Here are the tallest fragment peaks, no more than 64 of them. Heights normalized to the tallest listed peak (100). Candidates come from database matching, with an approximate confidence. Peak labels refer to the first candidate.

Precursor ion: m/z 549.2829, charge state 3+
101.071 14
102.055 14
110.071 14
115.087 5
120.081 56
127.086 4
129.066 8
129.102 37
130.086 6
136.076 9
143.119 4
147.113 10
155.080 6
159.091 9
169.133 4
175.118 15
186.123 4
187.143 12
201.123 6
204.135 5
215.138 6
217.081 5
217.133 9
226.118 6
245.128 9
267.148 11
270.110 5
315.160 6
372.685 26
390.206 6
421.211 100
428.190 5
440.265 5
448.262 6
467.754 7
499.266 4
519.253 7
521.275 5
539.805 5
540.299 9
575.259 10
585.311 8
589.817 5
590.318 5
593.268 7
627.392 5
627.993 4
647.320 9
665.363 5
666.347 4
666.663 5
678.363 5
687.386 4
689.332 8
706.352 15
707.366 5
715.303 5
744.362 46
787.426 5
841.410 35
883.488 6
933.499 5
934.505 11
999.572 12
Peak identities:
mz,ion
175.118,y1
390.206,y3
519.253,y4
647.320,y5
744.362,y6
372.685,y6^2
841.410,y7
421.211,y7^2
593.268,b5
706.352,b6
428.190,b4-H2O
575.259,b5-H2O
689.332,b6-NH3
678.363,a6
217.081,int ES
217.133,int PF-CO
226.118,int PQ
245.128,int PF
101.071,imm Q
102.055,imm E
120.081,imm F
Match: NPFSFLVPPQESQR (confident)
Molecular formula: C75H112N20O22
Theoretical neutral mass: 1644.8260 Da
Precursor error: +0.5 ppm
Intensity explained: 57%
Bonds covered: 8 of 13
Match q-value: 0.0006
Measured neutral mass: 1644.827 Da
Cleavage: one end was not made by the enzyme
Order not shown by the fragments: N1-F5, S12-Q13

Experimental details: The sample: material: tempeh; extract: SDS lysate, S-Trap tryptic peptides. The proteins underwent trypsin digestion. The instrument was Orbitrap Exploris 480, and the fragmentation method was HCD.